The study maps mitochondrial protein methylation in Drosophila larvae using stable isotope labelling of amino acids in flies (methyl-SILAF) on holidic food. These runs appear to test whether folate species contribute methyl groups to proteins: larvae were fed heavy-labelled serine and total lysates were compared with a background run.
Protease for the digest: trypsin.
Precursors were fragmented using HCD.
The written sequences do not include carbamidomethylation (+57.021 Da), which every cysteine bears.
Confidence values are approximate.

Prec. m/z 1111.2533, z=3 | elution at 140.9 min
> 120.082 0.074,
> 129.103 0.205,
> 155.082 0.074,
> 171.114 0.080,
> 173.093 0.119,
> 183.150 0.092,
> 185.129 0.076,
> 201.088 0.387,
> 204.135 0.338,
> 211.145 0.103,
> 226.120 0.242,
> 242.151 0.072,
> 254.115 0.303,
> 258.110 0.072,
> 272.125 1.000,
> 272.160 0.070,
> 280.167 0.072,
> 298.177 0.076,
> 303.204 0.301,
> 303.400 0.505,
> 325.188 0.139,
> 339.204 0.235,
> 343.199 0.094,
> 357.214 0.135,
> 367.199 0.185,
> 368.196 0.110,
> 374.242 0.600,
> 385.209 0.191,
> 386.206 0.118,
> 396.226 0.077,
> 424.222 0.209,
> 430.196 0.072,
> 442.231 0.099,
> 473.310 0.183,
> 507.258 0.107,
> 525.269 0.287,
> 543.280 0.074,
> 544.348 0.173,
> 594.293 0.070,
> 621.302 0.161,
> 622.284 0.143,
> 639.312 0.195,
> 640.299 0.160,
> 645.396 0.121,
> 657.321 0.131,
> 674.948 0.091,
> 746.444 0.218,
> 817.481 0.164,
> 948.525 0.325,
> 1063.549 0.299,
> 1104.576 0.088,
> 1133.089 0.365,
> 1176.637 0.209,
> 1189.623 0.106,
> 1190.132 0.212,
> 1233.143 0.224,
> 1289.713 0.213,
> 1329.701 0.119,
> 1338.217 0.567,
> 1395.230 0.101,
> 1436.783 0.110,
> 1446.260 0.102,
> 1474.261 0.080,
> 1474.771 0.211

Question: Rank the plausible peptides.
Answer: EAALGTNPLSLGANATNGDKFLLDMATTAVAVGK
Match probability: 99%

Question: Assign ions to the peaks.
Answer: Imm-F = 120.082, y1-H2O = 129.103, internal LG = 171.114, a2 = 173.093, internal PL-CO = 183.150, internal AL = 185.129, b2 = 201.088, y2 = 204.135, internal PL = 211.145, internal ALG = 242.151, b3-H2O = 254.115, b3 = 272.125, internal LGT = 272.160, internal PLS-H2O = 280.167, internal PLS = 298.177, y3 = 303.204, internal NPL = 325.188, internal ALGT = 343.199, y4-NH3 = 357.214, b4-H2O = 367.199, y4 = 374.242, b4 = 385.209, internal LGTN = 386.206, b5-H2O = 424.222, b5 = 442.231, y5 = 473.310, b6-H2O = 525.269, b6 = 543.280, y6 = 544.348, b7-H2O = 639.312, b7-NH3 = 640.299, y7 = 645.396, b7 = 657.321, y8 = 746.444, y9 = 817.481, y10 = 948.525, y11 = 1063.549, y22 2+ = 1104.576, y23 2+ = 1133.089, y12 = 1176.637, y24 2+ = 1189.623, y24 2+ 13C = 1190.132, y25 2+ = 1233.143, y13 = 1289.713, y27-NH3 2+ = 1329.701, y27 2+ = 1338.217, y28 2+ = 1395.230, y14 = 1436.783, y30 2+ = 1474.261, y30 2+ 13C = 1474.771

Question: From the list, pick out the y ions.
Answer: y2, y3, y4, y5, y6, y7, y8, y9, y10, y11, y12, y13, y14, y22, y23, y24, y25, y27, y28 and y30.

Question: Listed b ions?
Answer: b2, b3, b4, b5, b6 and b7.

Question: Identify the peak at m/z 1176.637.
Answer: m/z 1176.637, ion y12, the last 12 residues (LDMATTAVAVGK), charge 1+.